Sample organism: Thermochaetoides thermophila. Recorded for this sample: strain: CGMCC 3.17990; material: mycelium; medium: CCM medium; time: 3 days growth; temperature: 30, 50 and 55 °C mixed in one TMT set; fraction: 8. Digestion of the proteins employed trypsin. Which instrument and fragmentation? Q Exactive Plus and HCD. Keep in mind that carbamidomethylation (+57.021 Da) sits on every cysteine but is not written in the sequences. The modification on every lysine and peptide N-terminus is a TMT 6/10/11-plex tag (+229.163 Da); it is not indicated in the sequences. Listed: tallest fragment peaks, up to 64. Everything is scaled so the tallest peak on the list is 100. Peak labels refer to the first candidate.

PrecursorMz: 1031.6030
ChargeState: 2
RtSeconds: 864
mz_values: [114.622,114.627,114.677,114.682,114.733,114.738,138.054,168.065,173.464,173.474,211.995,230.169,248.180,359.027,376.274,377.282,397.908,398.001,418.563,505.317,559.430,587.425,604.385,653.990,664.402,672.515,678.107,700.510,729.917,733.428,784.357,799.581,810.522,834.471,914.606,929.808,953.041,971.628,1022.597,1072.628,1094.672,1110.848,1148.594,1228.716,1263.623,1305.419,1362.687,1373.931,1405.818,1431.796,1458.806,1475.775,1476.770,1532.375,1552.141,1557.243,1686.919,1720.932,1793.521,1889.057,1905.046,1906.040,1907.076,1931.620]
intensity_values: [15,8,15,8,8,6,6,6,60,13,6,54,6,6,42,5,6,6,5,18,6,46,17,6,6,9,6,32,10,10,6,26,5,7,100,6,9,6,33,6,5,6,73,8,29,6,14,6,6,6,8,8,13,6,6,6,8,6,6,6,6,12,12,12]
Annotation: 376.274 -> y1 | 505.317 -> y2 | 604.385 -> y3 | 733.428 -> y4 | 834.471 -> y5 | 1148.594 -> y8 | 1263.623 -> y9 | 1362.687 -> y10 | 1475.775 -> y11 | 587.425 -> b1 | 700.510 -> b2 | 799.581 -> b3 | 914.606 -> b4 | 971.628 -> b5 | 1228.716 -> b7 | 1458.806 -> b9 | 729.917 -> b9(2+) | 1686.919 -> b11 | 559.430 -> a1 | 672.515 -> a2 | 1022.597 -> precursor-H2O(2+) | 230.169 -> whole tag | 1476.770 -> y11 M+1
Peptide: KIVN(deam)GQETEVEK, probability 99%
Chemical formula: C82[13C]12H159N18[15N]3O29
Bond coverage: 10 of 11
Source protein: AMP-dependent synthetase/ligase domain-containing protein (CTHT_0030170, G0S3P9)
Protein's organism: Chaetomium thermophilum